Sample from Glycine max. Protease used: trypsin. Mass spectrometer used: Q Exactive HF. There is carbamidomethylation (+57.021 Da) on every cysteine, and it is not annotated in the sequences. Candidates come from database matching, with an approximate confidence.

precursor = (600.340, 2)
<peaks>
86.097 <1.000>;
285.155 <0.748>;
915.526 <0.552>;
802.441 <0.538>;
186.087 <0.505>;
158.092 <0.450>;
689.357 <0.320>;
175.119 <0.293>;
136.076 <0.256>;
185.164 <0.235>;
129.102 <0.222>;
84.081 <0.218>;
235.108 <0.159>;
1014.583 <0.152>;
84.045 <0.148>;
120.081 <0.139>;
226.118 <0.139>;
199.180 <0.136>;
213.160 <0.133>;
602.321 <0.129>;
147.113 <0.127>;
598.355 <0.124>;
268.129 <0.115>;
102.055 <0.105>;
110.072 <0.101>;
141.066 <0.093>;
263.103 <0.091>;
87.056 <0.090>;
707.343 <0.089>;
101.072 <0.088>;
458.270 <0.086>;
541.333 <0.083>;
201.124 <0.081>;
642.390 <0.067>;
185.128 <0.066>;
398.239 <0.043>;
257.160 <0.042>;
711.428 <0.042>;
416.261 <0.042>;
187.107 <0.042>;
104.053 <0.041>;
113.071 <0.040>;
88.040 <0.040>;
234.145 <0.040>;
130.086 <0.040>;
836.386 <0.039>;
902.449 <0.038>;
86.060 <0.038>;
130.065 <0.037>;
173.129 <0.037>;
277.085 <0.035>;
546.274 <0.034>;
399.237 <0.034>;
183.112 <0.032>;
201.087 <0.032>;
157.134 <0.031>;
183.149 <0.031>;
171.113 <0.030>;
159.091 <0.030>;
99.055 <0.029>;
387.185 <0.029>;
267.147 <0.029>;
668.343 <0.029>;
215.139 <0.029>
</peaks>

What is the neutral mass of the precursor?
1198.665 Da, from (m/z − 1.00728) × 2.

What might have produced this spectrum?
NAVILSGELQR (confidence 0.99)

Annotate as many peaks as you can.
84.045 (immonium E-H2O), 86.097 (immonium L/I), 87.056 (a1+), 101.072 (immonium Q), 102.055 (immonium E), 158.092 (a2+), 171.113 (int. AV), 173.129 (int. LS-CO), 175.119 (y1+), 183.112 (int. LS-H2O), 185.164 (int. VI-CO), 186.087 (b2+), 201.124 (int. LS), 213.160 (int. VI), 257.160 (a3+), 267.147 (b3-H2O+), 268.129 (b3-NH3+), 285.155 (b3+), 387.185 (int. LSGE), 398.239 (b4+), 399.237 (y3-NH3+), 416.261 (y3+), 458.270 (y8++), 598.355 (b6+), 602.321 (y5+), 689.357 (y6+), 802.441 (y7+), 915.526 (y8+), 1014.583 (y9+)